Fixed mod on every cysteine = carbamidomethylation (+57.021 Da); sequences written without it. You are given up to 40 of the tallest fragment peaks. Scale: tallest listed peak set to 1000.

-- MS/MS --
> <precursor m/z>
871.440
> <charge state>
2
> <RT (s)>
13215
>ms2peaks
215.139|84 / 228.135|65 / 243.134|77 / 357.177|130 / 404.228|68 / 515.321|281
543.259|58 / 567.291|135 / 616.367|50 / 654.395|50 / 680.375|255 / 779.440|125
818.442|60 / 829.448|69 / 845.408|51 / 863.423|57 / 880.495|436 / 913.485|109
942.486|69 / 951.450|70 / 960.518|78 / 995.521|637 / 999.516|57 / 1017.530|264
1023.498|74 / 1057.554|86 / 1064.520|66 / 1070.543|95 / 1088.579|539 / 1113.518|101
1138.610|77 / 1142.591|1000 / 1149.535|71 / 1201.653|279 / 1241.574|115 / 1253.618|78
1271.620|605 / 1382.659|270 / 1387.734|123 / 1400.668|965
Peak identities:
404.228  y4+
567.291  y5+ +Y
680.375  y6+ +L
779.440  y7+ +V
880.495  y8+ +T
995.521  y9+ +D
1142.591  y10+ +F
1271.620  y11+ +E
1400.668  y12+ +E
243.134  b2+ +EL
1253.618  y11-H2O+
1382.659  y12-H2O+
215.139  a2+
Rank 1: ELVEEFDTVLYATGR
Reliability: 99%
Mods: none; Elemental formula: C78H120N18O27; Calculated monoisotopic mass: 1740.8570 Da; Intensity explained: 60%; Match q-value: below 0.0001; Source protein: Thioredoxin reductase (BN1205_093780, B6KA42); Position in protein: 424-438; Taxon: Toxoplasma gondii; Precursor neutral mass: 1740.865 Da; Order not fixed by the main ion series: E1-L2, A12-R15

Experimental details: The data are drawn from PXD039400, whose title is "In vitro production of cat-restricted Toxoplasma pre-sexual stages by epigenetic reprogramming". Species listed for the study: Homo sapiens and Toxoplasma gondii RH. Experimental condition: strain: RH AP2XII-1 mAID / AP2XI-2 mAID; material: infected human foreskin fibroblast cells; genotype: AP2XII-1 and AP2XI-2 conditional double knockdown (auxin-inducible degron); treatment: indole-3-acetic acid (AP2 depletion); time: 48 h; medium: DMEM with 10% fetal bovine serum. Proteolytic enzyme: trypsin. The instrument in this experiment was Q Exactive HF.